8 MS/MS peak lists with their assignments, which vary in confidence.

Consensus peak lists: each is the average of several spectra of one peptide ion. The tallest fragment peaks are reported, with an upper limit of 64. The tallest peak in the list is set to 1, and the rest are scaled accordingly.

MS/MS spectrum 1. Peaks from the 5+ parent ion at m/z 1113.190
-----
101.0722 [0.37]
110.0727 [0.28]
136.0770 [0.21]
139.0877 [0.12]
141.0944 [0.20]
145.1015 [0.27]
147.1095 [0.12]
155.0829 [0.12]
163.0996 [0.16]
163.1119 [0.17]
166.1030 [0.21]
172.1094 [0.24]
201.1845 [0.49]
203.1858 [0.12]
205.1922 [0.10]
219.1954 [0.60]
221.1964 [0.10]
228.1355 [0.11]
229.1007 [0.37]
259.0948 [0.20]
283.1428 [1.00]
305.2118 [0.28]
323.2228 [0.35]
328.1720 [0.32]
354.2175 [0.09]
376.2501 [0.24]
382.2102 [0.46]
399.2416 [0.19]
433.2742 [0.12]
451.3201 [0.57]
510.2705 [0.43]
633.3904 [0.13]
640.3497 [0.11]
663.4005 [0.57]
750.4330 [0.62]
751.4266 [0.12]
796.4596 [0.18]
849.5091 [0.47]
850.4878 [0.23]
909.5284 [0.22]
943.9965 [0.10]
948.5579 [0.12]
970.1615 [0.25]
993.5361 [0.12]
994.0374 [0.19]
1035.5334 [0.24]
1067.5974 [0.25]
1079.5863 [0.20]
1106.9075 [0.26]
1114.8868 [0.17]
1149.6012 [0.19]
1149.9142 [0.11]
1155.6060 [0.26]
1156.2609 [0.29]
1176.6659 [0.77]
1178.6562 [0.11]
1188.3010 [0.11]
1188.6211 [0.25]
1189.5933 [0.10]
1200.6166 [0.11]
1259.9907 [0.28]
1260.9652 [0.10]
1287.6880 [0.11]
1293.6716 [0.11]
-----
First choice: [iTRAQ8plex]-QTVYIASPESQQIHVWN[Deamidated]LNHEGALTLTQVVDVPGQVQPMVVSPDK[iTRAQ8plex], probability 0.50 / [iTRAQ8plex]-QTVYIASPESQQIHVWNLN[Deamidated]HEGALTLTQVVDVPGQVQPMVVSPDK[iTRAQ8plex], probability 0.40
These differ only in where the modification sits.
Matched peaks (top candidate): y1 451.3201; y3 663.4005; y4 750.4330; y5 849.5091; y6 948.5579; y8 1176.6659; b1 433.2742; b3 633.3904; b4 796.4596; b5 909.5284; b7 1067.5974; b14^2 943.9965; b15^2 993.5361; b18^2 1200.6166; b23^3 970.1615; b28^3 1155.6060; b29^3 1188.6211; b31^3 1259.9907; y9-17 1287.6880; int. PGQ 283.1428; int. PMV 328.1720; int. VPGQ 382.2102; int. PGQVQ 510.2705; immonium Q 101.0722; immonium H 110.0727; immonium Y 136.0770; whole tag 305.2118; y4 iso1 751.4266; b15^2 iso1 994.0374

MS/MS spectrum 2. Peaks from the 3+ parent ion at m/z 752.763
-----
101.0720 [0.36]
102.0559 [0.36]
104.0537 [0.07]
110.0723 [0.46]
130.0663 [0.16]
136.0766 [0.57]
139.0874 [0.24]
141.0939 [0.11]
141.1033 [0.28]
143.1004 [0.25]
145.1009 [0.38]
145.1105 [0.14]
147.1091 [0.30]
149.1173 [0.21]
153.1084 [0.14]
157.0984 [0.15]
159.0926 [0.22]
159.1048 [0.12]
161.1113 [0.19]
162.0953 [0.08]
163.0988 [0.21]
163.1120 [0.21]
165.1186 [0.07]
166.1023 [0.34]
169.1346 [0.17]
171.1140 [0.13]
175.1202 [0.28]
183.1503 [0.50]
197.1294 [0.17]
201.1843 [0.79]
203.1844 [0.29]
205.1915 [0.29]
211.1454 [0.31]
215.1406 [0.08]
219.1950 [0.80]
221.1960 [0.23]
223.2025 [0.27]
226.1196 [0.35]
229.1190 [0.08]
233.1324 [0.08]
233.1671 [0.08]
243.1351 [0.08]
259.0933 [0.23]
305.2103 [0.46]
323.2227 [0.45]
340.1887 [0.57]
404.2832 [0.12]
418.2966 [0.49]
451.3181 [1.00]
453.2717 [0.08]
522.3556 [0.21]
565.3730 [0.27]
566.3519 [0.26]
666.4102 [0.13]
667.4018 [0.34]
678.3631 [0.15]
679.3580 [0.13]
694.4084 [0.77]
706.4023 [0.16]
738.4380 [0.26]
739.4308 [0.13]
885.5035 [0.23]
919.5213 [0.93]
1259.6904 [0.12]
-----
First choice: [iTRAQ8plex]-LFEPQPLELFATDK[iTRAQ8plex], probability 0.99
Matched peaks: y1 451.3181; y2 566.3519; y3 667.4018; y4 738.4380; y5 885.5035; b1 418.2966; b2 565.3730; b3 694.4084; b5 919.5213; a3 666.4102; int. PLE 340.1887; int. PLEL 453.2717; immonium Q 101.0720; immonium E 102.0559; whole tag 305.2103; y4 iso1 739.4308

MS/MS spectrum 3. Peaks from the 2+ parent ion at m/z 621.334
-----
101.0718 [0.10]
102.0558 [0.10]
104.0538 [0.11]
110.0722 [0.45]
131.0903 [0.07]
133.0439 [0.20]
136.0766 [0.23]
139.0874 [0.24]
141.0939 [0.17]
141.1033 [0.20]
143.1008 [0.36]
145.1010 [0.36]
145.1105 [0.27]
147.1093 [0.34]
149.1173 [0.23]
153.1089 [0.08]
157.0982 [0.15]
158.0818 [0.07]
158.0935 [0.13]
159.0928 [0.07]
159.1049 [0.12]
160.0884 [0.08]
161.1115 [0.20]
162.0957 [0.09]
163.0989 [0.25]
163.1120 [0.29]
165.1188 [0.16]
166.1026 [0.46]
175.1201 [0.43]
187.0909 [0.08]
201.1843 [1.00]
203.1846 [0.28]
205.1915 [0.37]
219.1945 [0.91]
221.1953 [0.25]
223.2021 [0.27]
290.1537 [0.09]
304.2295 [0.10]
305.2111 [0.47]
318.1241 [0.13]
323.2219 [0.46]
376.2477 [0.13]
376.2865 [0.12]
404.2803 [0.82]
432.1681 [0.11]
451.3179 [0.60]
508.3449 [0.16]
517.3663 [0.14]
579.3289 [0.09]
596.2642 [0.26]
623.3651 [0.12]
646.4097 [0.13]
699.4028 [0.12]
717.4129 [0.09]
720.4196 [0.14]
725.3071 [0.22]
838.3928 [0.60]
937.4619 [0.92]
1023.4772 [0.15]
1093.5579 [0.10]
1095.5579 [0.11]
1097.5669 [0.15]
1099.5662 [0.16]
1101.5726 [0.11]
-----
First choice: [iTRAQ8plex]-VIEFNC[Carbamidomethyl]R, probability 0.99
Matched peaks: y1 175.1201; y4 596.2642; y5 725.3071; y6 838.3928; b1 404.2803; b2 517.3663; b3 646.4097; y1-17 158.0935; y2-17 318.1241; y3-17 432.1681; a1 376.2865; immonium E 102.0558; immonium C(cam) 133.0439; whole tag 305.2111

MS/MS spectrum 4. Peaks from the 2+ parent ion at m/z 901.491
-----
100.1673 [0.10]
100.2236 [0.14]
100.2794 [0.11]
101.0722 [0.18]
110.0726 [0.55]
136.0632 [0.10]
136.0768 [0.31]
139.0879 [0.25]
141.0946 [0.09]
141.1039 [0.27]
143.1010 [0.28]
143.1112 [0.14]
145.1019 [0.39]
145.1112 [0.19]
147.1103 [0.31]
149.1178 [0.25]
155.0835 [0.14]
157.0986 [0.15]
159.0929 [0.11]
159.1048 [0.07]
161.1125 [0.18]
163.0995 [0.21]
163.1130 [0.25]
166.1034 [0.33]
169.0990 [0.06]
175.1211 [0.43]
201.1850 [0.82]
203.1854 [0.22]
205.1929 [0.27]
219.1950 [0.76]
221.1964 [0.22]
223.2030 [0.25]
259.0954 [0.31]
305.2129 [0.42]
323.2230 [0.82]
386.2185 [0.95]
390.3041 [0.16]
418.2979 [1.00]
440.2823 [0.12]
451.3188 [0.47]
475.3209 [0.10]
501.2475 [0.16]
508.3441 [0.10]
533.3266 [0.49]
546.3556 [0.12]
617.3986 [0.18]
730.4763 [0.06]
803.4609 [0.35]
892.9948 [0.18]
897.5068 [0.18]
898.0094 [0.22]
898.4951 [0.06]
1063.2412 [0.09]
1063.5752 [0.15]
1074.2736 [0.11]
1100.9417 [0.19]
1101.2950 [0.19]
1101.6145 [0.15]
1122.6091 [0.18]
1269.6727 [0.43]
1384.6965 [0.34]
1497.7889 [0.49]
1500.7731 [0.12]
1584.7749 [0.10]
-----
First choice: [iTRAQ8plex]-LDFGSQYTQLVAR, probability 0.90
Matched peaks: y1 175.1211; y10 1122.6091; y11 1269.6727; y12 1384.6965; b1 418.2979; b2 533.3266; a1 390.3041; precursor-17^2 892.9948; immonium Q 101.0722; immonium Y 136.0768; whole tag 305.2129

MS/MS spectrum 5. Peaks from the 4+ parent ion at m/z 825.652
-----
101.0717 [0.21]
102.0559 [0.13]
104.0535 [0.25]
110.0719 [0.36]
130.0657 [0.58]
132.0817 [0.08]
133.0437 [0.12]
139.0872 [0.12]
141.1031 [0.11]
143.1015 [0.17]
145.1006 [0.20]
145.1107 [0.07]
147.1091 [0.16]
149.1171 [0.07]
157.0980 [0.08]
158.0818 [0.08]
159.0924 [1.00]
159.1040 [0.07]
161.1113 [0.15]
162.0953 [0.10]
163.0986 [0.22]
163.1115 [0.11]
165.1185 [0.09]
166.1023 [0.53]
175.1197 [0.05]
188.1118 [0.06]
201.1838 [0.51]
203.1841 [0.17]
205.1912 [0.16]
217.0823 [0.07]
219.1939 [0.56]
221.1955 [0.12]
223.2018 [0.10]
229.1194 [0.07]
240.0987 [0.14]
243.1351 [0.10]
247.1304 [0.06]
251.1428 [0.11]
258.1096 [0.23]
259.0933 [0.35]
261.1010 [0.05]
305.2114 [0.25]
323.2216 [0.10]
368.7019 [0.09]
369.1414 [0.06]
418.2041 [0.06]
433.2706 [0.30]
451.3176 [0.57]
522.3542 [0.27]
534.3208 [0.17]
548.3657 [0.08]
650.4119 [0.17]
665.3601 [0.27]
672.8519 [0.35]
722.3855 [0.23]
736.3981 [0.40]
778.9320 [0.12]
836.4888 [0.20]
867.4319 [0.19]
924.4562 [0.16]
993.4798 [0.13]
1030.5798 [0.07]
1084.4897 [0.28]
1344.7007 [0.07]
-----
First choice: [iTRAQ8plex]-QTMAMGC[Carbamidomethyl]WSEQELVGEQGHWQAK[iTRAQ8plex], probability 0.99
Matched peaks: y1 451.3176; y2 522.3542; y3 650.4119; y4 836.4888; y6 1030.5798; y9 1344.7007; y9^2 672.8519; y10^2 722.3855; y11^2 778.9320; b1 433.2706; b2 534.3208; b3 665.3601; b4 736.3981; b5 867.4319; b6 924.4562; b7 1084.4897; int. VG 157.0980; int. SE 217.0823; int. EQ-18 240.0987; int. EL 243.1351; int. EQ 258.1096; immonium Q 101.0717; immonium E 102.0559; immonium M 104.0535; immonium H 110.0719; immonium C(cam) 133.0437; immonium W 159.0924; whole tag 305.2114

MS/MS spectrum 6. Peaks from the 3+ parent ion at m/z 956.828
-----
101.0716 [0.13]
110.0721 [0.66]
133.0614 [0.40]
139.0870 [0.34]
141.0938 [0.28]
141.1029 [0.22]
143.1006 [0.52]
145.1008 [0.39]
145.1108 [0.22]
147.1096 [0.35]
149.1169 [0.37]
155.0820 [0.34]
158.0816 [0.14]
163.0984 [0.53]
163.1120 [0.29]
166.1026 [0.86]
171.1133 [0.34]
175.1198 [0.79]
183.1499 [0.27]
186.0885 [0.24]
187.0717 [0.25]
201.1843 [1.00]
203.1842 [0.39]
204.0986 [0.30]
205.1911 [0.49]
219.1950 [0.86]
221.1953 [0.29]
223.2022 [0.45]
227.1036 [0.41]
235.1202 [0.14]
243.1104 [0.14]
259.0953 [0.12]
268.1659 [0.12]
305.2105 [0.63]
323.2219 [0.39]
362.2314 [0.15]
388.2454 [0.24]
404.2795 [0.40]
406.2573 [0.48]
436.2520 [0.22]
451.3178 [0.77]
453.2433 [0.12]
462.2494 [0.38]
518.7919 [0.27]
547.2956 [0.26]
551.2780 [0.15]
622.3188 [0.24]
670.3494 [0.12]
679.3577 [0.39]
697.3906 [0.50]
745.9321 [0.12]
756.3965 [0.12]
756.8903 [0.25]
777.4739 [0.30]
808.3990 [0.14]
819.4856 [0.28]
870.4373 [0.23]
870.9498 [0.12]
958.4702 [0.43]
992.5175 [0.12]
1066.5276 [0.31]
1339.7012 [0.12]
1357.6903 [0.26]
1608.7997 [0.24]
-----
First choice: [iTRAQ8plex]-TPGHPEIGYTPGVETTTGPLGQGLAN, probability 0.90
Matched peaks: y1 133.0614; y2 204.0986; b1 406.2573; b4 697.3906; b6^2 462.2494; b7^2 518.7919; b8^2 547.2956; b10 1357.6903; b10^2 679.3577; b12^2 756.3965; b14^2 870.4373; y2-18 186.0885; y2-17 187.0717; b6-18^2 453.2433; b10-18 1339.7012; b10-18^2 670.3494; int. GQG 243.1104; int. GPL 268.1659; immonium Q 101.0716; immonium H 110.0721; whole tag 305.2105; b14^2 iso1 870.9498

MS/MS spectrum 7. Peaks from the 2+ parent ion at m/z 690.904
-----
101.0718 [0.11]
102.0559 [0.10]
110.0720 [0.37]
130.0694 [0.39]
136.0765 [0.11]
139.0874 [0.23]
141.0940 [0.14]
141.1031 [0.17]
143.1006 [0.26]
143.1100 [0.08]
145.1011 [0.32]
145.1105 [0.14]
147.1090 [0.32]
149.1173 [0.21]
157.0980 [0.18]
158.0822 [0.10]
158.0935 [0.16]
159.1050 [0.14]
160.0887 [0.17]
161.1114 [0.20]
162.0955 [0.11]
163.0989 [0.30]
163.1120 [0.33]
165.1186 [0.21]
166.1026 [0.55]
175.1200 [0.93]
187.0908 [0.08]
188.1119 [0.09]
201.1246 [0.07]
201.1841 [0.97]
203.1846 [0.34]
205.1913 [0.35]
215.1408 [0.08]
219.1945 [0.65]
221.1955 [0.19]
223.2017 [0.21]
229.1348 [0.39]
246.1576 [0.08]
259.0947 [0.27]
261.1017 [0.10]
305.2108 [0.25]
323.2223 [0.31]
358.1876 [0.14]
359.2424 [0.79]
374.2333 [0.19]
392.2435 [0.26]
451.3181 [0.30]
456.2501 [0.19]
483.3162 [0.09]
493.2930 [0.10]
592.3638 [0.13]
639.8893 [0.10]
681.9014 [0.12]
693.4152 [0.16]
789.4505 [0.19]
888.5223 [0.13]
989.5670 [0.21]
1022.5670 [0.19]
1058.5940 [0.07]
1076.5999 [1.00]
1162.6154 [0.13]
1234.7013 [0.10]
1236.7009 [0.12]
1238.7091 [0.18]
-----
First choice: [iTRAQ8plex]-STVTITDLAR, probability 0.99
Matched peaks: y1 175.1200; y2 246.1576; y3 359.2424; y7 789.4505; y8 888.5223; y9 989.5670; b1 392.2435; b2 493.2930; b3 592.3638; b4 693.4152; b7 1022.5670; y1-17 158.0935; precursor-18^2 681.9014; whole tag 305.2108

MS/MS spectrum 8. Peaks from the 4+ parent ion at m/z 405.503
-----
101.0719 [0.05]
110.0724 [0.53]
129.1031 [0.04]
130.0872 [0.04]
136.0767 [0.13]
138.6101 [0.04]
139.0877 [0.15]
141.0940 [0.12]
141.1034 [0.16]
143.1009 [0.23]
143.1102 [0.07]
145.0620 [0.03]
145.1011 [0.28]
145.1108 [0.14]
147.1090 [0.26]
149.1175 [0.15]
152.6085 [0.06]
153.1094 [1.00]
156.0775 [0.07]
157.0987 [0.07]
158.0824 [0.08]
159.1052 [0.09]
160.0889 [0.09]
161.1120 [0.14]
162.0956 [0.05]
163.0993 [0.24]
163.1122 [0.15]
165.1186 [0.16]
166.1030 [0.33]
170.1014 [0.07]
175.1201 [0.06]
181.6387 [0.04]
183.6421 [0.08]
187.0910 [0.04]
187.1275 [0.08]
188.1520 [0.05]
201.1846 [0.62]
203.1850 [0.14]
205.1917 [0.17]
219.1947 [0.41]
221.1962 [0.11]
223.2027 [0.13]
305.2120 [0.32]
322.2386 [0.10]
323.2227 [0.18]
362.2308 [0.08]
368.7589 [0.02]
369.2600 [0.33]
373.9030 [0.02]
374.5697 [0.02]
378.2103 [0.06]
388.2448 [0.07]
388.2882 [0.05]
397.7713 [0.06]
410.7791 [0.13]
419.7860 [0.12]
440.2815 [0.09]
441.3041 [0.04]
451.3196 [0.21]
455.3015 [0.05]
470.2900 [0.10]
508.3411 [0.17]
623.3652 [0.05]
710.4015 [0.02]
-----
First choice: [iTRAQ8plex]-K[iTRAQ8plex]TASN[Deamidated]GK[iTRAQ8plex], probability 0.90
Matched peaks: y1 451.3196; y2 508.3411; y3 623.3652; y4 710.4015; b1^2 369.2600; b2^2 419.7860; b3^2 455.3015; b2-18^2 410.7791; whole tag 305.2120

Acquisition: Species sampled: Escherichia coli. Peptides were fragmented with HCD.